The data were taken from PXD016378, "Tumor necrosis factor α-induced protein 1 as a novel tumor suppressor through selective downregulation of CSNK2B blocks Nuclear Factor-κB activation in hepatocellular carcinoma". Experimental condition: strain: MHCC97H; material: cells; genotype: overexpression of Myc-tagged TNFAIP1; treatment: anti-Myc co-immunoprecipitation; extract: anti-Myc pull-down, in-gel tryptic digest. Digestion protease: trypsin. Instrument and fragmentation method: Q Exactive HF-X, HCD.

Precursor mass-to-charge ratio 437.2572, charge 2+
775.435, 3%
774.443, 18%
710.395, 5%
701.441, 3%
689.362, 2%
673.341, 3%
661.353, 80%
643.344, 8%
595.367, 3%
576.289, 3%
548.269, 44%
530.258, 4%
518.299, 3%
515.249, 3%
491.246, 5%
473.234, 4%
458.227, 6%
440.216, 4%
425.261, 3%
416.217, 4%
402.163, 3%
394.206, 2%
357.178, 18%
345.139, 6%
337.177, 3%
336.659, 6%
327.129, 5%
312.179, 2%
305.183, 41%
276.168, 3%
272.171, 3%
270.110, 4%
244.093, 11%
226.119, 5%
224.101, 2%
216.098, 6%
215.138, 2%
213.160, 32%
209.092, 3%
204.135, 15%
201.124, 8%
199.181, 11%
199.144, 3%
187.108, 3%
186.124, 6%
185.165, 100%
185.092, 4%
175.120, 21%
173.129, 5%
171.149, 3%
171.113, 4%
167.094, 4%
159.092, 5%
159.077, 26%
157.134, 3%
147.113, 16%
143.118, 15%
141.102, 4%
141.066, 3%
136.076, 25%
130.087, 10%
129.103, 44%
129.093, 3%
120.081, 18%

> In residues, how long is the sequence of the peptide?
8 amino acid residues.

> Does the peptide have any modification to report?
Yes, list carbamidomethylation on E5.

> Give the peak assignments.
y1 (147.113) | y2 (204.135) | y3 (305.183) | y4 (491.246) | y5 (548.269) | y6 (661.353) | y7 (774.443) | b2 (213.160) | y1-H2O (129.103) | y1-NH3 (130.087) | y2-H2O (186.124) | y2-NH3 (187.108) | y4-H2O (473.234) | y5-H2O (530.258) | y6-H2O (643.344) | a2 (185.165) | int(TG-H2O) (141.066) | int(LG-CO) (143.118) | int(TG) (159.077) | int(LG) (171.113) | int(GE[+57.0215]-CO) (216.098) | int(GE[+57.0215]) (244.093) | int(GE[+57.0215]T-H2O) (327.129) | int(GE[+57.0215]T) (345.139) | int(LGE[+57.0215]) (357.178) | int(GE[+57.0215]TG) (402.163) | int(LGE[+57.0215]T) (458.227)

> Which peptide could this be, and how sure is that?
VLLGE[+57.0215]TGK
Confidence: 90%

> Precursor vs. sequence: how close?
The computed m/z is 437.2556; the error is therefore +3.6 ppm.

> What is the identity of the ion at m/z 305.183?
m/z 305.183 is identified as y3, representing the last 3 residues (TGK), charge 1+.

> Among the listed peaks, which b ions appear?
b2.

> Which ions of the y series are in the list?
y1, y2, y3, y4, y5, y6 and y7.